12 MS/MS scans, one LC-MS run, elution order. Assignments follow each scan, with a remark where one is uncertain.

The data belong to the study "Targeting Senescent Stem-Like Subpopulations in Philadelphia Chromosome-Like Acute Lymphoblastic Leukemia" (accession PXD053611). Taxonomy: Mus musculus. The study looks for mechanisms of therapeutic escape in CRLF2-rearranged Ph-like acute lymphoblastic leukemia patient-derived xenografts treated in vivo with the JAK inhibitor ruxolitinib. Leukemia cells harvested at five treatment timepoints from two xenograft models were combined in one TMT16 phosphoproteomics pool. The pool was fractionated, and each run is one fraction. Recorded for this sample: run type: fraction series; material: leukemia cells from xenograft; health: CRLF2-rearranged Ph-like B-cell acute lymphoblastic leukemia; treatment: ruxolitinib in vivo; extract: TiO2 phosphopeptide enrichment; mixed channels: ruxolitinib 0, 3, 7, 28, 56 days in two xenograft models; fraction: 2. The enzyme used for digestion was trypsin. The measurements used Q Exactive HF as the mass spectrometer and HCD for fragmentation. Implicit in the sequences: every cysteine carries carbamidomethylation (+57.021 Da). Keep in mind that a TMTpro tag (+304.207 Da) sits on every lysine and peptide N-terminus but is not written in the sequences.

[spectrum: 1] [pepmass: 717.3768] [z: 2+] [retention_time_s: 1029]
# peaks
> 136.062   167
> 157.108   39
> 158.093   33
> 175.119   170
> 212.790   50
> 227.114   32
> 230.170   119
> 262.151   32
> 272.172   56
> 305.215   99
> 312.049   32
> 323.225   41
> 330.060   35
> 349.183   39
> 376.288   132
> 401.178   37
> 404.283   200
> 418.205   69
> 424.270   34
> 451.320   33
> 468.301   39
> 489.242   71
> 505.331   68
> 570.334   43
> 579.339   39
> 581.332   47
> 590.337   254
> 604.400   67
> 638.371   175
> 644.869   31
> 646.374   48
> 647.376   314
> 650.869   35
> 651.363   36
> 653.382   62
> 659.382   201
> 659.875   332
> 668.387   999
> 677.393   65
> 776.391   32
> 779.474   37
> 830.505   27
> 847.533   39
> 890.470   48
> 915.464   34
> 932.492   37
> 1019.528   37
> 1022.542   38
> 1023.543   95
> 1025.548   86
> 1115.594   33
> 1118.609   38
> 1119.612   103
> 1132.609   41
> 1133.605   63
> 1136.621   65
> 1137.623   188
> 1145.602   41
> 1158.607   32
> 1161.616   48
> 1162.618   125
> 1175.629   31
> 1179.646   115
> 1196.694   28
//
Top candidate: VTVSRAS[+79.9663]SSR [85%]; else VTVSRASS[+79.9663]SR [10%]
Same sequence; the site is what is uncertain.
Ion assignments, taking the likeliest candidate: 175.119 -> y1; 262.151 -> y2; 349.183 -> y3; 404.283 -> b1; 505.331 -> b2; 604.400 -> b3; 847.533 -> b5; 424.270 -> b5++; 157.108 -> y1-H2O; 158.093 -> y1-NH3; 418.205 -> y4-H3PO4; 489.242 -> y5-H3PO4; 932.492 -> y9-H3PO4; 830.505 -> b5-NH3; 581.332 -> b9-H3PO4++; 376.288 -> a1; 668.387 -> precursor-H3PO4++; 305.215 -> cleaved tag

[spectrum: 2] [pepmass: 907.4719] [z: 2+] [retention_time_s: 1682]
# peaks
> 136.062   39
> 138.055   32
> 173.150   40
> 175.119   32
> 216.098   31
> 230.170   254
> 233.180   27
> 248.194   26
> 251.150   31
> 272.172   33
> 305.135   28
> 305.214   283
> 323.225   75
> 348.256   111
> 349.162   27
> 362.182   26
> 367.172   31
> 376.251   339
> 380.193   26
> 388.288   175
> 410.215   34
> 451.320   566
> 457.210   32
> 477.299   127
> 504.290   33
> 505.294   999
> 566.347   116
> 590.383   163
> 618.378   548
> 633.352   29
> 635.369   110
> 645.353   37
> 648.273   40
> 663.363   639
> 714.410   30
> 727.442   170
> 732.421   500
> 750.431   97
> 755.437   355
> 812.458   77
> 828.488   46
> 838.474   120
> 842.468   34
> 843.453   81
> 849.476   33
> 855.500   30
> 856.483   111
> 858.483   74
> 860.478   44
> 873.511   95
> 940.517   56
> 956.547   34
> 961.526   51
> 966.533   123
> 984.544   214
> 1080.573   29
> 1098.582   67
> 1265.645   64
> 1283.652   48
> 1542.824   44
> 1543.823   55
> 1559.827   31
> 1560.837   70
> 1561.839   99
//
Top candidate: AEIHTQPS[+79.9663]DK [99%]
Ion assignments: 451.320 -> y1; 566.347 -> y2; 376.251 -> b1; 505.294 -> b2; 618.378 -> b3; 755.437 -> b4; 856.483 -> b5; 984.544 -> b6; 635.369 -> y3-H3PO4; 732.421 -> y4-H3PO4; 860.478 -> y5-H3PO4; 961.526 -> y6-H3PO4; 1098.582 -> y7-H3PO4; 838.474 -> b5-H2O; 966.533 -> b6-H2O; 1265.645 -> b9-H3PO4; 348.256 -> a1; 477.299 -> a2; 590.383 -> a3; 727.442 -> a4; 828.488 -> a5; 956.547 -> a6; 858.483 -> precursor-H3PO4++; 251.150 -> int. IH; 349.162 -> int. HTQ-H2O; 362.182 -> int. EIH-H2O; 367.172 -> int. HTQ; 380.193 -> int. EIH; 305.214 -> cleaved tag

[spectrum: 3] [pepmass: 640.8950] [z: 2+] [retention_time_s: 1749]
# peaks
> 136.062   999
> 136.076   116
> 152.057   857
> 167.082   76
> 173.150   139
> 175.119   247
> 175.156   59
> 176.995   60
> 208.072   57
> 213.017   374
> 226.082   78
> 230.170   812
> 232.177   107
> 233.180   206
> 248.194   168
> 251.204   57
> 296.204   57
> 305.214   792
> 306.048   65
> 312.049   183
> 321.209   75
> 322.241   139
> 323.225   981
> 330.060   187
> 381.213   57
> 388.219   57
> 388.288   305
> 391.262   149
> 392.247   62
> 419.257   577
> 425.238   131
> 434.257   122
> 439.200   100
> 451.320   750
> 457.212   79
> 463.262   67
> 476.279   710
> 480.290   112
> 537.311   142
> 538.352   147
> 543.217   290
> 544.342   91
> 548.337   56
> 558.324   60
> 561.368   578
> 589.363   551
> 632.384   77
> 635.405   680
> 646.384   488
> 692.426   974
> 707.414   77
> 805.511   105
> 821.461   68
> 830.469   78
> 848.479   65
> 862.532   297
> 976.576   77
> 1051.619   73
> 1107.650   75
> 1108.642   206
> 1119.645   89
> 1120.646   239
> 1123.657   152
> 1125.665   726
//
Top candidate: NGLGPSK [99%]
Ion assignments: 451.320 -> y1; 538.352 -> y2; 635.405 -> y3; 692.426 -> y4; 805.511 -> y5; 862.532 -> y6; 419.257 -> b1; 476.279 -> b2; 589.363 -> b3; 646.384 -> b4; 830.469 -> b6; 391.262 -> a1; 561.368 -> a3; 632.384 -> precursor-NH3++; 305.214 -> cleaved tag

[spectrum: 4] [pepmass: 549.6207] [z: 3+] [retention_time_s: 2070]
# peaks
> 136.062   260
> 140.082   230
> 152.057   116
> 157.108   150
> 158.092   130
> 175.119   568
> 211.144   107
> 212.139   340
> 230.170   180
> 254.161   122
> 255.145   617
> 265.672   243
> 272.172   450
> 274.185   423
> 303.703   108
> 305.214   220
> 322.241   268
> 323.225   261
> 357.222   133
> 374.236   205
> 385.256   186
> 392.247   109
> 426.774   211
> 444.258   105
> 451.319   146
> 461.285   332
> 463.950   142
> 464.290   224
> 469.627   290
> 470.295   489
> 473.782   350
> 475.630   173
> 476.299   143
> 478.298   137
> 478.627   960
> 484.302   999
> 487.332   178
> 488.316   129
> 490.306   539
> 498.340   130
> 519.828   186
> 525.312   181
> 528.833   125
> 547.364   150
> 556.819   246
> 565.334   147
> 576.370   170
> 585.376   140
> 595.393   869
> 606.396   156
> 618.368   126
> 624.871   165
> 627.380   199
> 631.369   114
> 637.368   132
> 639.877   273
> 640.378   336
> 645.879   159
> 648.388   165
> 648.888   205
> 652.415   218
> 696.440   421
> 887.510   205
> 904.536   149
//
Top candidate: S[+79.9663]RS[+79.9663]RTPLLPR [75%]; else SRS[+79.9663]RT[+79.9663]PLLPR [20%]; else S[+79.9663]RSRT[+79.9663]PLLPR [5%]
Same sequence; the site is what is uncertain.
Ion assignments, taking the likeliest candidate: 175.119 -> y1; 272.172 -> y2; 385.256 -> y3; 498.340 -> y4; 595.393 -> y5; 696.440 -> y6; 426.774 -> y7++; 157.108 -> y1-H2O; 158.092 -> y1-NH3; 254.161 -> y2-H2O; 255.145 -> y2-NH3; 461.285 -> y8-H3PO4++; 265.672 -> b2-H3PO4++; 305.214 -> cleaved tag

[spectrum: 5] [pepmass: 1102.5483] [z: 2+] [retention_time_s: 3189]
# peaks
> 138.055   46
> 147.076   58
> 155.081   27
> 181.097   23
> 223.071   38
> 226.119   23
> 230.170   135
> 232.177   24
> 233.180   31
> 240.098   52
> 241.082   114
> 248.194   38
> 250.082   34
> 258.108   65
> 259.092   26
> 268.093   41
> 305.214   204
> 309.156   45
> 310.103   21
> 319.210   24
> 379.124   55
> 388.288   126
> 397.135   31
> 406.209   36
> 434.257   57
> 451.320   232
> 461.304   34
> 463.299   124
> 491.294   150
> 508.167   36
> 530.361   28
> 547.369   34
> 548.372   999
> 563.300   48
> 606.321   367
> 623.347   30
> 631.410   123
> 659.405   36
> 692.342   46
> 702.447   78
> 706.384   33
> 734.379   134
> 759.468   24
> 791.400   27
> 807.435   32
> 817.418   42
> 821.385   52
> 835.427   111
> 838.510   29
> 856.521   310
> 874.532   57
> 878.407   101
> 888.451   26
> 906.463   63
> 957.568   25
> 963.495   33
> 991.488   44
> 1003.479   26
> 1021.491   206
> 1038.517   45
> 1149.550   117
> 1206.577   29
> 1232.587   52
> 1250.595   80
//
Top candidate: WDQTADQTPGAT[+79.9663]PK [99%]
Ion assignments: 451.320 -> y1; 548.372 -> y2; 491.294 -> b1; 606.321 -> b2; 734.379 -> b3; 835.427 -> b4; 906.463 -> b5; 1021.491 -> b6; 1149.550 -> b7; 1250.595 -> b8; 530.361 -> y2-H2O; 631.410 -> y3-H3PO4; 702.447 -> y4-H3PO4; 759.468 -> y5-H3PO4; 856.521 -> y6-H3PO4; 957.568 -> y7-H3PO4; 1038.517 -> y7-NH3; 817.418 -> b4-H2O; 888.451 -> b5-H2O; 1003.479 -> b6-H2O; 1232.587 -> b8-H2O; 463.299 -> a1; 706.384 -> a3; 807.435 -> a4; 155.081 -> int. PG; 226.119 -> int. PGA; 305.214 -> cleaved tag

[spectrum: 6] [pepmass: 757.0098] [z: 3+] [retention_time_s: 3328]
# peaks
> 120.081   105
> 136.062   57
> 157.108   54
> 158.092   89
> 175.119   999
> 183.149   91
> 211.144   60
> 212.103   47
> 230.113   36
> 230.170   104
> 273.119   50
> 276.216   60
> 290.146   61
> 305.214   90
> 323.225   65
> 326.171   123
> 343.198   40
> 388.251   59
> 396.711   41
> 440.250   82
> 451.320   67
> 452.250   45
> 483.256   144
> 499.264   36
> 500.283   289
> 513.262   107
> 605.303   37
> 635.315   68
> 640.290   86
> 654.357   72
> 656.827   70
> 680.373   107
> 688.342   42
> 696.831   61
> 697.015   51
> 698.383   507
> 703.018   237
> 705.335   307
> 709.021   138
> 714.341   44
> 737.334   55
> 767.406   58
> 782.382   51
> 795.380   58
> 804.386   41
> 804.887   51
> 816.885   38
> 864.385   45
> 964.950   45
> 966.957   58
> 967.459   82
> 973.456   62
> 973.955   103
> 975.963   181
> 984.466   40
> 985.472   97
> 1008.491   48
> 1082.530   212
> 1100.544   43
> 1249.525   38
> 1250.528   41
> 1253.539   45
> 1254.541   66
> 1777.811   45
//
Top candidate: M[+15.9949]SCFSRPSMS[+79.9663]PTPLDR [95%]
Ion assignments: 175.119 -> y1; 290.146 -> y2; 500.283 -> y4; 698.383 -> y6; 452.250 -> b1; 157.108 -> y1-H2O; 158.092 -> y1-NH3; 273.119 -> y2-NH3; 483.256 -> y4-NH3; 680.373 -> y6-H2O; 767.406 -> y7-H3PO4; 985.472 -> y9-H3PO4; 1082.530 -> y10-H3PO4; 816.885 -> y14-H3PO4++; 635.315 -> b3-CH4SO; 782.382 -> b4-CH4SO; 737.334 -> b10-H3PO4++; 183.149 -> int. PL-CO; 211.144 -> int. PL; 326.171 -> int. PLD; 120.081 -> imm(F); 305.214 -> cleaved tag

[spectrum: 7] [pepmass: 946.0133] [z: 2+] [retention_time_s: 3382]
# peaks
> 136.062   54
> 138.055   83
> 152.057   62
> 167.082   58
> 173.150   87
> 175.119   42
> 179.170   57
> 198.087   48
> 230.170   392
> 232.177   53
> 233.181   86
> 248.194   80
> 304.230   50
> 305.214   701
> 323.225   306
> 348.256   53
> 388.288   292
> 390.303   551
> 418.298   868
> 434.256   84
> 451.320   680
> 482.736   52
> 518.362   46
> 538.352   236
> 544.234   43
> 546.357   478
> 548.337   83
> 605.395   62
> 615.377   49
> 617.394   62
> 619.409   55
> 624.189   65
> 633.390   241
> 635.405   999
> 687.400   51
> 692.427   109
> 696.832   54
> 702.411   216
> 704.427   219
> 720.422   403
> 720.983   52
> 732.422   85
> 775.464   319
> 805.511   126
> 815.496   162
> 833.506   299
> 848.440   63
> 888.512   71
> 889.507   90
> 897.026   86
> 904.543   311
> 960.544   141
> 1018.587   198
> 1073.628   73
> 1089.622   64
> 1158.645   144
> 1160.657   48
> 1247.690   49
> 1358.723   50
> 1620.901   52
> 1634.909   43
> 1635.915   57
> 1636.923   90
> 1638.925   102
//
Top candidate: IQSSLANAS[+79.9663]PSK [99%]
Ion assignments: 451.320 -> y1; 538.352 -> y2; 635.405 -> y3; 418.298 -> b1; 546.357 -> b2; 633.390 -> b3; 720.422 -> b4; 833.506 -> b5; 904.543 -> b6; 1018.587 -> b7; 1089.622 -> b8; 617.394 -> y3-H2O; 704.427 -> y4-H3PO4; 775.464 -> y5-H3PO4; 889.507 -> y6-H3PO4; 960.544 -> y7-H3PO4; 1073.628 -> y8-H3PO4; 1160.657 -> y9-H3PO4; 1247.690 -> y10-H3PO4; 615.377 -> b3-H2O; 702.411 -> b4-H2O; 815.496 -> b5-H2O; 1158.645 -> b9-H3PO4; 390.303 -> a1; 518.362 -> a2; 605.395 -> a3; 692.427 -> a4; 805.511 -> a5; 897.026 -> precursor-H3PO4++; 305.214 -> cleaved tag

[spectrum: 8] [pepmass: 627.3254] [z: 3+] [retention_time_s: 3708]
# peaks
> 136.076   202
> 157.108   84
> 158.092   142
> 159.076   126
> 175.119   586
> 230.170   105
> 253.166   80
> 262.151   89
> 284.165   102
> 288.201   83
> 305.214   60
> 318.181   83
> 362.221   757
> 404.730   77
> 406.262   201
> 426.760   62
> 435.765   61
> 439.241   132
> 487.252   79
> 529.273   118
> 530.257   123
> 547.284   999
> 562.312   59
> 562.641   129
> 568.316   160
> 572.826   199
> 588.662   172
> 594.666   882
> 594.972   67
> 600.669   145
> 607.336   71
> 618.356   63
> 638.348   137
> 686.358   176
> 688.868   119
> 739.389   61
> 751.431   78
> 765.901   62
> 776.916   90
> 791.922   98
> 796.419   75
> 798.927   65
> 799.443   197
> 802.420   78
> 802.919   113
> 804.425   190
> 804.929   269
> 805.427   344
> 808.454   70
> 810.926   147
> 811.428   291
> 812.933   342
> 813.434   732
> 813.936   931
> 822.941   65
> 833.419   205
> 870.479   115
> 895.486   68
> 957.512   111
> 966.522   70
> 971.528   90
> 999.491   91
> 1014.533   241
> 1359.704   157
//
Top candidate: TYS[+79.9663]LGSALRPSTSR [99%]
Ion assignments: 175.119 -> y1; 262.151 -> y2; 547.284 -> y5; 572.826 -> y11++; 406.262 -> b1; 157.108 -> y1-H2O; 158.092 -> y1-NH3; 529.273 -> y5-H2O; 530.257 -> y5-NH3; 686.358 -> y6-NH3; 799.443 -> y7-NH3; 870.479 -> y8-NH3; 957.512 -> y9-NH3; 1014.533 -> y10-NH3; 607.336 -> y12-H3PO4++; 688.868 -> y13-H3PO4++; 638.348 -> b3-H3PO4; 751.431 -> b4-H3PO4; 808.454 -> b5-H3PO4; 895.486 -> b6-H3PO4; 966.522 -> b7-H3PO4; 618.356 -> b9-H3PO4++; 594.666 -> precursor-H3PO4+++; 159.076 -> int. SA; 136.076 -> imm(Y); 305.214 -> cleaved tag

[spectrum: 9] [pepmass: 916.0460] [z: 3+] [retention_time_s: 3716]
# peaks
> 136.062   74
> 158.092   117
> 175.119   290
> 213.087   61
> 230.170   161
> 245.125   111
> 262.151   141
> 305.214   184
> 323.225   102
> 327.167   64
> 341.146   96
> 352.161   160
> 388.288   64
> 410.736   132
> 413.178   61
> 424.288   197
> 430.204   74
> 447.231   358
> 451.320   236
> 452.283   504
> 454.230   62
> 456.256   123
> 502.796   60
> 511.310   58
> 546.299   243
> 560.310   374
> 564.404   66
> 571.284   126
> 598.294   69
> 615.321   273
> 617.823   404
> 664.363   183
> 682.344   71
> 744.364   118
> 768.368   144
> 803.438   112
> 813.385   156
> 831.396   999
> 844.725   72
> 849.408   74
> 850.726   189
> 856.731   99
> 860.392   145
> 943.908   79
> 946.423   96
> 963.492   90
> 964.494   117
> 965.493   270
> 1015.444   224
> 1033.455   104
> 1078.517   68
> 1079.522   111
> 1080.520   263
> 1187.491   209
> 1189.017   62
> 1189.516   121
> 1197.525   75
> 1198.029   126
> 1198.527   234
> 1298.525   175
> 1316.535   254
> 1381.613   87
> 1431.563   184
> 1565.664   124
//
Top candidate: FPDRLADDEGDS[+79.9663]DSES[+79.9663]VGQSR [95%]
Ion assignments: 175.119 -> y1; 262.151 -> y2; 447.231 -> y4; 546.299 -> y5; 452.283 -> b1; 664.363 -> b3; 410.736 -> b4++; 502.796 -> b6++; 560.310 -> b7++; 617.823 -> b8++; 682.344 -> b9++; 768.368 -> b11++; 158.092 -> y1-NH3; 245.125 -> y2-NH3; 430.204 -> y4-NH3; 615.321 -> y6-H3PO4; 744.364 -> y7-H3PO4; 831.396 -> y8-H3PO4; 946.423 -> y9-H3PO4; 803.438 -> b4-NH3; 860.392 -> b13-H3PO4++; 424.288 -> a1; 213.087 -> int. PD; 456.256 -> int. DRLA; 305.214 -> cleaved tag

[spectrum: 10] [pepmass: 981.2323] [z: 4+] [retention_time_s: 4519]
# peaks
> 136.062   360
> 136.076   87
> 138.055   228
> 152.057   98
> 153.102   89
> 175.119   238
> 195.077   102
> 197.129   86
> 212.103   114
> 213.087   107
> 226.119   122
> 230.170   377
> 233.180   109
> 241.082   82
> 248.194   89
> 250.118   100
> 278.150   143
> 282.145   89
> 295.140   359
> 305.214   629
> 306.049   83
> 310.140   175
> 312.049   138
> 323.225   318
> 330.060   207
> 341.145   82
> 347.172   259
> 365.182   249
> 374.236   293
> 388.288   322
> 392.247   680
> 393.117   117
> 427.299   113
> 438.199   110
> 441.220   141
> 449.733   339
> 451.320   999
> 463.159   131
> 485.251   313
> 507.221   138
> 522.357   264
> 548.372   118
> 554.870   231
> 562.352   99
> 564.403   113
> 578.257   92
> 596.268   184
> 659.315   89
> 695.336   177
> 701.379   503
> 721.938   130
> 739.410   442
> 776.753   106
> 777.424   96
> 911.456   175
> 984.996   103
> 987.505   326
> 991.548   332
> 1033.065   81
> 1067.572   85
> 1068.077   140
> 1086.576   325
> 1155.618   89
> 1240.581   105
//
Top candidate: SPPDQSAVPNT[+79.9663]PPST[+79.9663]PVKLEEAGDGCAK [60%]; else SPPDQSAVPNTPPS[+79.9663]T[+79.9663]PVKLEEAGDGCAK [20%]; else another sequence or form [20%]
Same sequence; the site is what is uncertain.
Ion assignments, taking the likeliest candidate: 451.320 -> y1; 522.357 -> y2; 739.410 -> y4; 911.456 -> y6; 1240.581 -> y9; 991.548 -> y13++; 392.247 -> b1; 701.379 -> b4; 987.505 -> b7; 1086.576 -> b8; 1033.065 -> y14-H3PO4++; 282.145 -> int. PPS; 310.140 -> int. PPD; 341.145 -> int. PDQ; 393.117 -> int. PNT[+79.9663]; 438.199 -> int. PPDQ; 463.159 -> int. T[+79.9663]PPS; 596.268 -> int. PPDQSA; 305.214 -> cleaved tag

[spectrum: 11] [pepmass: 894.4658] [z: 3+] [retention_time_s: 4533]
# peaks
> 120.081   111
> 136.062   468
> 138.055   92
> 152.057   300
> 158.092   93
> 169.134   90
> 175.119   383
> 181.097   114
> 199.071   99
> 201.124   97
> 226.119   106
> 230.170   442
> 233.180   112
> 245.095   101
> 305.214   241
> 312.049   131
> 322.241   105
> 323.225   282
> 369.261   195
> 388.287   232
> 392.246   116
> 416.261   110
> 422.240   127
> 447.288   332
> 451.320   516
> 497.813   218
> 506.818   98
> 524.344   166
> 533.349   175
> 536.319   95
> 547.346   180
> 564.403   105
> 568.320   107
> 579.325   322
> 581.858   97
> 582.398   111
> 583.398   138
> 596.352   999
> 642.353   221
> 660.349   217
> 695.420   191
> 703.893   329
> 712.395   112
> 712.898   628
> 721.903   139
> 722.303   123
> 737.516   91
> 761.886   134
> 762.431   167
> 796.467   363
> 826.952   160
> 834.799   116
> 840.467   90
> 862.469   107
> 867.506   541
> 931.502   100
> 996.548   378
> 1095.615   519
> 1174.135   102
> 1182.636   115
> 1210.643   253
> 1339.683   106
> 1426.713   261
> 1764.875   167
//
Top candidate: KSS[+79.9663]TVSEDVEATVPM[+15.9949]LQR [80%]; else KS[+79.9663]STVSEDVEATVPM[+15.9949]LQR [15%]
Same sequence; the site is what is uncertain.
Ion assignments, taking the likeliest candidate: 175.119 -> y1; 416.261 -> y3; 660.349 -> y5; 931.502 -> y8; 737.516 -> b1; 369.261 -> b1++; 761.886 -> b8++; 158.092 -> y1-NH3; 596.352 -> y5-CH4SO; 695.420 -> y6-CH4SO; 796.467 -> y7-CH4SO; 867.506 -> y8-CH4SO; 996.548 -> y9-CH4SO; 1095.615 -> y10-CH4SO; 1210.643 -> y11-CH4SO; 1339.683 -> y12-CH4SO; 1426.713 -> y13-CH4SO; 447.288 -> b3-H3PO4++; 497.813 -> b4-H3PO4++; 547.346 -> b5-H3PO4++; 712.898 -> b8-H3PO4++; 762.431 -> b9-H3PO4++; 826.952 -> b10-H3PO4++; 862.469 -> b11-H3PO4++; 305.214 -> cleaved tag

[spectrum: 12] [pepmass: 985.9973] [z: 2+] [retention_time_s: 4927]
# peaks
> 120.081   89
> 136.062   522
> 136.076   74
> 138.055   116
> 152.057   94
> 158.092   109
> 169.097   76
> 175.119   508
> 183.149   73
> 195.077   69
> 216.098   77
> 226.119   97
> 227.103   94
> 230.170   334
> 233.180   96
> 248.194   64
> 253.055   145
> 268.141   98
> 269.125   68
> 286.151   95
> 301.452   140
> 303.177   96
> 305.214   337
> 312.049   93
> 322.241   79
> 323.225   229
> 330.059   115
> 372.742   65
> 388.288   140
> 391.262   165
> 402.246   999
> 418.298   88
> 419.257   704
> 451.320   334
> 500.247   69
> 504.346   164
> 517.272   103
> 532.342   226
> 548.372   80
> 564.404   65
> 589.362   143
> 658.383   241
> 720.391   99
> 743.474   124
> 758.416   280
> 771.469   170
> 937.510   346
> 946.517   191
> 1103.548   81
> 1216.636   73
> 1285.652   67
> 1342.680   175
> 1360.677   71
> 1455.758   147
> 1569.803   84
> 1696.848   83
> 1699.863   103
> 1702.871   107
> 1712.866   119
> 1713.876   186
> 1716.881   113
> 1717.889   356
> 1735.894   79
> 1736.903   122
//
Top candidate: NLGS[+79.9663]INTELQDVQR [90%]; else NLGSINT[+79.9663]ELQDVQR [5%]
Same sequence; the site is what is uncertain.
Ion assignments, taking the likeliest candidate: 175.119 -> y1; 303.177 -> y2; 402.246 -> y3; 517.272 -> y4; 758.416 -> y6; 419.257 -> b1; 532.342 -> b2; 589.362 -> b3; 158.092 -> y1-NH3; 286.151 -> y2-NH3; 500.247 -> y4-NH3; 658.383 -> b4-H3PO4; 771.469 -> b5-H3PO4; 391.262 -> a1; 504.346 -> a2; 305.214 -> cleaved tag